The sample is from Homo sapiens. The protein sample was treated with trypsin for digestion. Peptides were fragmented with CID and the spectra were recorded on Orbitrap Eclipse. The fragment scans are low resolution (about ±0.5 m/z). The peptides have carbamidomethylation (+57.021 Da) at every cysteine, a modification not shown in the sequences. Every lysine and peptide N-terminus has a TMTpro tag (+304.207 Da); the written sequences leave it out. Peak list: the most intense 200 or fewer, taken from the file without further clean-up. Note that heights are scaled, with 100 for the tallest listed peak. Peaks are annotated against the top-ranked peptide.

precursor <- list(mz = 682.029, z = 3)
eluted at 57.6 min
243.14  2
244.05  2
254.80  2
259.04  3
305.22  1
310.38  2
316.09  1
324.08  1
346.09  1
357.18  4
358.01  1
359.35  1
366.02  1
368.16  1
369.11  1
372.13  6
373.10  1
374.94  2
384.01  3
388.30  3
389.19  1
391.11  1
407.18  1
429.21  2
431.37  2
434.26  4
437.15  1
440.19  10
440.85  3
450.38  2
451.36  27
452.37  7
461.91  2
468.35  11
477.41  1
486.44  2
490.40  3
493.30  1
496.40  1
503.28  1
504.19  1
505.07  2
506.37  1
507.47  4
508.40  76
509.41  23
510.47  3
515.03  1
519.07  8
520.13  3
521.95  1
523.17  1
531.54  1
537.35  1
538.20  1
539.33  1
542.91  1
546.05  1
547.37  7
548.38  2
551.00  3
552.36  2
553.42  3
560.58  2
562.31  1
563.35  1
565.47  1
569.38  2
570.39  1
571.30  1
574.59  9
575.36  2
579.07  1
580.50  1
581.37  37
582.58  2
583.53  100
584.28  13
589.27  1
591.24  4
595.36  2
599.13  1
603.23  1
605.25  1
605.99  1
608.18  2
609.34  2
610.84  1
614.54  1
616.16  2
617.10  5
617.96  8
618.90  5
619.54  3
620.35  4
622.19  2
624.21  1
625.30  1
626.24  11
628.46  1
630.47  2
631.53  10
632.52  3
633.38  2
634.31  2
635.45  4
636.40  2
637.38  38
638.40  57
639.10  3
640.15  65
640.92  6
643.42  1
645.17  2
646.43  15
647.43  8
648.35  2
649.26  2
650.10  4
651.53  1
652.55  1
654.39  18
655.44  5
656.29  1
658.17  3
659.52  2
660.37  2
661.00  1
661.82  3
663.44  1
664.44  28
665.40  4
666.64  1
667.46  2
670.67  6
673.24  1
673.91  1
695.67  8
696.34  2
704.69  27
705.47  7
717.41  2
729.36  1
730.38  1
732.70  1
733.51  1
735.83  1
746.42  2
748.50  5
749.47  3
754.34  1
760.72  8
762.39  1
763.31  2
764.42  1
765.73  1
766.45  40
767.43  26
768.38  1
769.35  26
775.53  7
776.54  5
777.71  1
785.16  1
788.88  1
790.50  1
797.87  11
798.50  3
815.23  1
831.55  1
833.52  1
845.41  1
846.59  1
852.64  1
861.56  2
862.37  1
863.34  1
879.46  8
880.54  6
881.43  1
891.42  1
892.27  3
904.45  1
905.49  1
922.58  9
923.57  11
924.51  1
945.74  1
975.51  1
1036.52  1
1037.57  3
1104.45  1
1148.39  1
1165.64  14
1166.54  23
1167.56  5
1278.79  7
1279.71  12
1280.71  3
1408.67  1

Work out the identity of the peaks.
434.26 [b1+], 440.19 [y5++], 451.36 [y1+], 452.37 [y1+ iso1], 490.40 [y2-H2O+], 508.40 [y2+], 509.41 [y2+ iso1], 547.37 [b2+], 548.38 [b2+ iso1], 574.59 [b7-H2O++], 583.53 [b7++], 620.35 [y3-NH3+], 635.45 [y8++], 637.38 [y3+], 640.15 [b8++], 646.43 [b3+], 647.43 [b3+ iso1], 695.67 [b9-H2O++], 704.69 [b9++], 748.50 [y4-H2O+], 766.45 [y4+], 767.43 [y4+ iso1], 769.35 [b10++], 775.53 [b4+], 776.54 [b4+ iso1], 797.87 [b11++], 879.46 [y5+], 880.54 [y5+ iso1], 922.58 [b5+], 1165.64 [b7+], 1278.79 [b8+]

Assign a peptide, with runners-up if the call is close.
* EIVEM[Oxidation]NEIEEGK, probability 99%